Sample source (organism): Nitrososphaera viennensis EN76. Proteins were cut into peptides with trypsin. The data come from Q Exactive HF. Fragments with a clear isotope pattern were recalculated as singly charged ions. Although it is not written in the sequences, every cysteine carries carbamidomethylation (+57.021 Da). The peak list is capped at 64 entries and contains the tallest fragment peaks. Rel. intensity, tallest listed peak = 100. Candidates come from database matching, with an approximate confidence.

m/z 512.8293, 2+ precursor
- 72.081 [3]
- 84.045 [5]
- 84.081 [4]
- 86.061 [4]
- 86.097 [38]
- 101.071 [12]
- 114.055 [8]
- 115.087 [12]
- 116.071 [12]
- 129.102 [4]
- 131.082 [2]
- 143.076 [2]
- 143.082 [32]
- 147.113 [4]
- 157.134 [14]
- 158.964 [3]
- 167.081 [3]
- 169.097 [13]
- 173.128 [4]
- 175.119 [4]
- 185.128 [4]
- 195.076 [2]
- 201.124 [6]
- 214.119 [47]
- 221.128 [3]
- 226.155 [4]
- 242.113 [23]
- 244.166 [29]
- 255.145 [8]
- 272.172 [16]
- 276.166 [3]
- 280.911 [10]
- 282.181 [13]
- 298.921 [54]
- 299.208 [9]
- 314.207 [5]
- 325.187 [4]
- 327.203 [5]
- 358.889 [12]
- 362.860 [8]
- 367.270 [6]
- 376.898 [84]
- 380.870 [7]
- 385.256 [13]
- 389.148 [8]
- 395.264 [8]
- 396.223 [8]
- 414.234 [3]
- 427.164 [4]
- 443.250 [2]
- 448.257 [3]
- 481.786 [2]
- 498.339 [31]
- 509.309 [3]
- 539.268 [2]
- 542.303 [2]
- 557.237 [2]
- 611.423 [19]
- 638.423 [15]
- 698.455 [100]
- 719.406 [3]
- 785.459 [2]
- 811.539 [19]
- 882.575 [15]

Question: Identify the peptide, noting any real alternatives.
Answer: AAAISILIPR (99%)

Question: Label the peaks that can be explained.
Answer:
m/z 698.455: y6
m/z 214.119: b3
m/z 86.097: Imm-L/I
m/z 143.082: b2
m/z 498.339: y4
m/z 811.539: y7
m/z 611.423: y5
m/z 272.172: y2
m/z 882.575: y8
m/z 157.134: int AI-28
m/z 385.256: y3
m/z 115.087: a2
m/z 299.208: a4
m/z 255.145: y2-17
m/z 396.223: b5-18
m/z 201.124: int IS
m/z 327.203: b4
m/z 314.207: int ISI
m/z 173.128: int IS-28
m/z 185.128: int AI
m/z 175.119: y1
m/z 414.234: b5
m/z 509.309: b6-18

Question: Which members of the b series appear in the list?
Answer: b2, b3, b4 and b5.

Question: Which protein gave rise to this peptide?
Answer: Copper resistance protein CopC/CopD (NVIE_014310, A0A060HR63), residues 346 to 355.

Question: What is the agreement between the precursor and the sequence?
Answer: Error 0.0 ppm vs. calculated m/z 512.8293.